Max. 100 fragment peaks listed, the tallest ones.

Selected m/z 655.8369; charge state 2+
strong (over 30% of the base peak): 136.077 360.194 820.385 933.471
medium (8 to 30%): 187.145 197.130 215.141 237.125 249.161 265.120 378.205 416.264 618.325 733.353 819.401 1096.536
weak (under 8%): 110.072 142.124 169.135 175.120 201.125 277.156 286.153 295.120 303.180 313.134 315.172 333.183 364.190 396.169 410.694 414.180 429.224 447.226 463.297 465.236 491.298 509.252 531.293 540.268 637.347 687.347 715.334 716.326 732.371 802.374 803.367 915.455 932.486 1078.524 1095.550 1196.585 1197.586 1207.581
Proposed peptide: ITYISN[Deamidated]SDLQR, probability 0.99
Share of listed intensity explained: 88% | Bond coverage: 10 of 10 | From protein: Toll-like receptor 2 (TLR2, O60603) | Order taken from the database: none
Assignments: 136.08 [immonium Y] | 175.12 [y1+] | 187.15 [a2+] | 197.13 [b2-H2O+] | 201.13 [internal-IS] | 215.14 [b2+] | 237.13 [internal-TY-CO] | 249.16 [internal-YI-CO] | 265.12 [internal-TY] | 277.16 [internal-YI] | 286.15 [y2-NH3+] | 303.18 [y2+] | 360.19 [b3-H2O+] | 364.19 [internal-YIS] | 378.21 [b3+] | 410.69 [y7++] | 416.26 [y3+] | 465.24 [internal-TYIS] | 531.29 [y4+] | 618.33 [y5+] | 716.33 [y6-NH3+] | 733.35 [y6+] | 802.37 [y7-H2O+] | 820.39 [y7+] | 915.46 [y8-H2O+] | 933.47 [y8+] | 1078.52 [y9-H2O+] | 1096.54 [y9+] | 1197.59 [y10+]

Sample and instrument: Species sampled: Homo sapiens. Proteolysis: trypsin. For these spectra the fragmentation method was HCD.